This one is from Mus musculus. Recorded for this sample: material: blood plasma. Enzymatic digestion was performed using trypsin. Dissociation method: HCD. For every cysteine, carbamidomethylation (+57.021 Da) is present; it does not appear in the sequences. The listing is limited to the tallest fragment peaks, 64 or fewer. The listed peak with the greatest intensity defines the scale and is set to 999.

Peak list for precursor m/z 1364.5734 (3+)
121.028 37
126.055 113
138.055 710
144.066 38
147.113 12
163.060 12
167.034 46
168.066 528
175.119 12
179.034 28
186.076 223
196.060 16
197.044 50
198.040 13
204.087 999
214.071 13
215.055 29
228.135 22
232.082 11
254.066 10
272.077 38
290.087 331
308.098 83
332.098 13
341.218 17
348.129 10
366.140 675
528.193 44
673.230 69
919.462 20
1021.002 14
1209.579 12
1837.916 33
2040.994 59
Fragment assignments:
147.113 y1 +K
228.135 b2 +NL
341.218 b3 +I
919.462 b8
138.055 HexNAc fragment
144.066 HexNAc fragment
168.066 HexNAc-2H2O
186.076 HexNAc-H2O
204.087 HexNAc
290.087 NeuGc-H2O
308.098 NeuGc
366.140 HexHexNAc
528.193 Hex2HexNAc
1021.002 Y1++
1837.916 Y0
2040.994 Y1
Rank 1: NLINDYVSN[Glycan:HexNAc4Hex7NeuGc1]QTQGMIK
Estimated confidence: highly likely, 90%
Formula: C163H267N27O91S; Theoretical neutral mass: 4090.6816 Da; Precursor mass error: +4.1 ppm; Explained intensity: 88%; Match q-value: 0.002; Source protein: Serine protease inhibitor A3K (Serpina3k, P07759); Residues: 177-192; Species: Mus musculus; Observed mass: 4090.698 Da